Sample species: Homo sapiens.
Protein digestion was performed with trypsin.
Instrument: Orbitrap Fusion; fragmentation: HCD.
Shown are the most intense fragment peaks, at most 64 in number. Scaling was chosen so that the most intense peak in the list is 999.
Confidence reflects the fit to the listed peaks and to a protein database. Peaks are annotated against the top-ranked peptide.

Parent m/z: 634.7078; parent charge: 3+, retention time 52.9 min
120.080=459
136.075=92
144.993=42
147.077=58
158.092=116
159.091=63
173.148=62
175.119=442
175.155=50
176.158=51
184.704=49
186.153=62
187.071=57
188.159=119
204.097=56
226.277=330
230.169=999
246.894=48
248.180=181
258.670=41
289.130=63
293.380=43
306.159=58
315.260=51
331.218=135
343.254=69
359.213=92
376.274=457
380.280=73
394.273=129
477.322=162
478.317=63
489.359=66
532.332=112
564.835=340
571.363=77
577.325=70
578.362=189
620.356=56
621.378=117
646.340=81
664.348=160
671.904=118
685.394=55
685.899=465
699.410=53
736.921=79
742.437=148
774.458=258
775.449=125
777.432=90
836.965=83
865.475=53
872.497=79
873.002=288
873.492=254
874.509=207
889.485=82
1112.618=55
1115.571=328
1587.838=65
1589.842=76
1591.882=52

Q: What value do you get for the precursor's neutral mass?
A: 1901.102 Da, where the mass equals 3 times (m/z − 1.00728).

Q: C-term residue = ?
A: Arginine [R].

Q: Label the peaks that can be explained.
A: 230.169 -> intact tag | 685.899 -> b8^2 | 175.119 -> y1 | 564.835 -> b6^2 | 1115.571 -> y9 | 774.458 -> y6 | 742.437 -> b9^2 | 331.218 -> b1 | 394.273 -> b3^2 | 621.378 -> b7^2 | 158.092 -> y1-17 | 532.332 -> y4 | 889.485 -> y7 | 736.921 -> y10^2 | 289.130 -> y2-17 | 306.159 -> y2

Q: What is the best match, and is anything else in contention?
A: (+229.16)-TVK(+229.16)PEDLELLMR
Confidence: 99%

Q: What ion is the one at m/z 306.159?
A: The ion y2 accounts for m/z 306.159: the last 2 residues (MR), charge 1+.